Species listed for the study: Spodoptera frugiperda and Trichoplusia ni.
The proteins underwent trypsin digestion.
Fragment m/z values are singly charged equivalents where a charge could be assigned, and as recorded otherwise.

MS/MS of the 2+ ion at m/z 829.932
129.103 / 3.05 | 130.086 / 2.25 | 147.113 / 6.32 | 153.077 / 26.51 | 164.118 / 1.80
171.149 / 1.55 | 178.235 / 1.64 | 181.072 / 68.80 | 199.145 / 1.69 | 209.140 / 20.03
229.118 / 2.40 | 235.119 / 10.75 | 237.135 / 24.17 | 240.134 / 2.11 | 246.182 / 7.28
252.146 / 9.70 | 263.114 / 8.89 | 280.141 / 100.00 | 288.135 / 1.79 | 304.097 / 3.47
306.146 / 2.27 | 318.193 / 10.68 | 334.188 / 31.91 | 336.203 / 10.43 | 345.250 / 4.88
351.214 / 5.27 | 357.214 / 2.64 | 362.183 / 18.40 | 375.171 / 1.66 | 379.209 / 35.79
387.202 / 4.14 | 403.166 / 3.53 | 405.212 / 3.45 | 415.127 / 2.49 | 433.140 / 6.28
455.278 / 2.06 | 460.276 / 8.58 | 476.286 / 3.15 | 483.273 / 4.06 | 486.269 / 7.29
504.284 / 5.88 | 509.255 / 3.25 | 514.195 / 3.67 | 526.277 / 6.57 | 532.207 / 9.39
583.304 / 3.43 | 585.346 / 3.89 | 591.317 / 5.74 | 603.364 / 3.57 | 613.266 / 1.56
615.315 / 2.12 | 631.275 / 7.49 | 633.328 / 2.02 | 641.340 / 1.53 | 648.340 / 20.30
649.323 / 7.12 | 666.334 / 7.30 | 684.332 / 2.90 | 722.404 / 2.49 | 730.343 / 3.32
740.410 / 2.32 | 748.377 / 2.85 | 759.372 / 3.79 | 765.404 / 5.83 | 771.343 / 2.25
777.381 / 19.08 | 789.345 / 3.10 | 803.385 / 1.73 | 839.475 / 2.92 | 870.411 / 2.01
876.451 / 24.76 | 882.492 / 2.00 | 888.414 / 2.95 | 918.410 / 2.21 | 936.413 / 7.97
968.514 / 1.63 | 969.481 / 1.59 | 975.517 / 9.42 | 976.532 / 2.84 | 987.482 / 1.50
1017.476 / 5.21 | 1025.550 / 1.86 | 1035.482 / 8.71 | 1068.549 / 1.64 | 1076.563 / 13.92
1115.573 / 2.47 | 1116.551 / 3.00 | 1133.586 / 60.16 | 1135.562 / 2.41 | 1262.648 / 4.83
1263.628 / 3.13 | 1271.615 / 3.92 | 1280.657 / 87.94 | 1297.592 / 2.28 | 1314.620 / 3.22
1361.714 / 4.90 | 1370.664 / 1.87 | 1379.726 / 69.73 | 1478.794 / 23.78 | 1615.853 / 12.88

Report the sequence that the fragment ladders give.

Charge 2+ and m/z 829.932 put the neutral mass of the precursor at 1657.849 Da.

We read the y series from the C-terminus, starting from water plus a proton (19.018):
y1 147.113: +128.095 = K
y2 246.182: +99.069 = V
y3 345.250: +99.068 = V
y4 460.276: +115.026 = D
y5 591.317: +131.041 = M
y6 648.340: +57.023 = G
y7 777.381: +129.041 = E
y8 876.451: +99.070 = V
y9 975.517: +99.066 = V
y10 1076.563: +101.046 = T
y11 1133.586: +57.023 = G
y12 1280.657: +147.071 = F
y13 1379.726: +99.069 = V
y14 1478.794: +99.068 = V
Final y -> MH+: 180.06 = H with the terminal +43.01

b ions in order from the N-terminus, measured from a proton (1.007):
b1 181.072: +180.065 = H with the terminal +43.01
b2 280.141: +99.069 = V
b3 379.209: +99.068 = V
b4 526.277: +147.068 = F
b5 583.304: +57.027 = G
b? 882.492: +299.188 = residues left unassigned
b? 1068.549: +186.057 = a gap, perhaps A + D, or E + G
b? 1314.620: +246.071 = a gap, perhaps D + M
The last b ion falls 326.23 short of MH+ minus water, which corresponds to residues left unassigned

The peptide in the match is (+43.01)-HVVFGTVVEGMDVVK, at 1657.850 Da by calculation.

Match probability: 90%
What each peak is: 129.103 -> y1-H2O | 130.086 -> y1-NH3 | 147.113 -> y1 | 153.077 -> a1 | 171.149 -> internal VV-CO | 181.072 -> b1 | 199.145 -> internal VV | 229.118 -> internal VE | 246.182 -> y2 | 252.146 -> a2 | 280.141 -> b2 | 288.135 -> internal FGT-H2O | 304.097 -> internal GMD | 306.146 -> internal FGT | 345.250 -> y3 | 351.214 -> a3 | 357.214 -> internal GTVV | 379.209 -> b3 | 403.166 -> internal GMDV | 405.212 -> internal VFGT | 433.140 -> internal EGMD | 460.276 -> y4 | 526.277 -> b4 | 583.304 -> b5 | 591.317 -> y5 | 648.340 -> y6 | 666.334 -> b6-H2O | 759.372 -> y7-H2O | 765.404 -> b7-H2O | 777.381 -> y7 | 876.451 -> y8 | 882.492 -> b8 | 975.517 -> y9 | 1068.549 -> b10 | 1076.563 -> y10 | 1115.573 -> y11-H2O | 1133.586 -> y11 | 1262.648 -> y12-H2O | 1263.628 -> y12-NH3 | 1280.657 -> y12 | 1314.620 -> b12 | 1361.714 -> y13-H2O | 1379.726 -> y13 | 1478.794 -> y14